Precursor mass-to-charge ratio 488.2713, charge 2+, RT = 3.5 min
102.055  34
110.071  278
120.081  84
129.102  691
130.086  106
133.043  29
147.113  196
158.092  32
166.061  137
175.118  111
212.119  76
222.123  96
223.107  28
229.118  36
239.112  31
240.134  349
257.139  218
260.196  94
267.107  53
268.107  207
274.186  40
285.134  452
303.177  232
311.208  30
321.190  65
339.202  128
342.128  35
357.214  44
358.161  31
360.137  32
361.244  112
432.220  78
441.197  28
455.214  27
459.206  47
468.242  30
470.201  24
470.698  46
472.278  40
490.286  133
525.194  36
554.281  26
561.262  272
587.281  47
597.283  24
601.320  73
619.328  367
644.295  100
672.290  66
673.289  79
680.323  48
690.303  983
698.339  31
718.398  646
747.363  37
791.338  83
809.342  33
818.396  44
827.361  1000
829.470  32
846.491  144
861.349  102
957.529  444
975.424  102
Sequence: EKVEETLK - 99%
Chemical formula: C42H74N10O16 | Mass error: -0.4 ppm | Cleavages seen: 7 of 7 | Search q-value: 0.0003 | Precursor neutral mass: 974.528 Da
Identified fragments:
mz,ion
102.055,a(1)
129.102,y(1)-H2O
130.086,y(1)-NH3
147.113,y(1)
240.134,b(2)-H2O
260.196,y(2)
339.202,b(3)-H2O
342.128,internal-EET-H2O
357.214,b(3)
358.161,internal-VEE
360.137,internal-EET
361.244,y(3)
459.206,internal-VEET
468.242,b(4)-H2O
472.278,y(4)-H2O
490.286,y(4)
597.283,b(5)-H2O
601.320,y(5)-H2O
619.328,y(5)
698.339,b(6)-H2O
718.398,y(6)
829.470,y(7)-NH3
846.491,y(7)

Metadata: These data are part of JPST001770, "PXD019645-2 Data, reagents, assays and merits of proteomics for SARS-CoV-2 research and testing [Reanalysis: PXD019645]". Cell line proteomes, deep-scale with peptide fractionation; LC-MS/MS on an Orbitrap Fusion Lumos; reanalysed with MaxQuant. Enzymatic digestion was performed using trypsin. Mass spectrometer: Orbitrap Fusion Lumos.